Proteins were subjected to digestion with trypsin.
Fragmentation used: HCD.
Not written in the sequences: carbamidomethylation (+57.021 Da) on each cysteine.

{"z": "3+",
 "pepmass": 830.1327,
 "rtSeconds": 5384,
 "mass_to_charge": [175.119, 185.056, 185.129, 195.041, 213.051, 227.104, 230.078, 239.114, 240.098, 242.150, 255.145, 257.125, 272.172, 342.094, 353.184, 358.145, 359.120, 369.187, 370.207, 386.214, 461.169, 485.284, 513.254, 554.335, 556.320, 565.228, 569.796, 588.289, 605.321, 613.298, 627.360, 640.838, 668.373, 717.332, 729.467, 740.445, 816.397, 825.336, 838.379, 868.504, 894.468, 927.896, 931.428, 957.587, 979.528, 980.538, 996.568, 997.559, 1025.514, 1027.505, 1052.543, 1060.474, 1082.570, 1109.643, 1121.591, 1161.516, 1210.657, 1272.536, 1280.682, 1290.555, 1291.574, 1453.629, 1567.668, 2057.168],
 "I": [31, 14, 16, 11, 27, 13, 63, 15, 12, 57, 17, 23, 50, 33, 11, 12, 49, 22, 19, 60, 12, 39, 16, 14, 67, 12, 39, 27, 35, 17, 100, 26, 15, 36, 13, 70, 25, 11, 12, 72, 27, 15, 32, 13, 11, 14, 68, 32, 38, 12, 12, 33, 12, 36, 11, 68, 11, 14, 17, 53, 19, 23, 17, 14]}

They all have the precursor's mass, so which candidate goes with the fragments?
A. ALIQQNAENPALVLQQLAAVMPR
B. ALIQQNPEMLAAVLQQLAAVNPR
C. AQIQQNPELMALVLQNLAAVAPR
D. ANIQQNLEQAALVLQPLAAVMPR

B.

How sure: 99%
Marked peaks:
m/z 175.119: y(1)
m/z 185.129: b(2)
m/z 227.104: internal-PE
m/z 242.150: internal-IQ
m/z 255.145: y(2)-NH3
m/z 257.125: internal-QQ
m/z 272.172: y(2)
m/z 358.145: internal-PEM
m/z 369.187: y(3)-NH3
m/z 370.207: internal-IQQ
m/z 386.214: y(3)
m/z 485.284: y(4)
m/z 554.335: b(5)
m/z 556.320: y(5)
m/z 627.360: y(6)
m/z 668.373: b(6)
m/z 740.445: y(7)
m/z 868.504: y(8)
m/z 894.468: b(8)
m/z 979.528: y(9)-NH3
m/z 980.538: y(9)-NH3 iso1
m/z 996.568: y(9)
m/z 1025.514: b(9)
m/z 1109.643: y(10)
m/z 1280.682: b(12)
Likely interfering peptide: DNEFMTADNYETEDVEEFHR [z=3] - b(2) 230.078, b(3) 359.120, y(4) 588.289, y(5) 717.332, y(6) 816.397, y(7) 931.428, y(8) 1060.474, y(9) 1161.516, y(10) 1290.555, y(11) 1453.629, y(12) 1567.668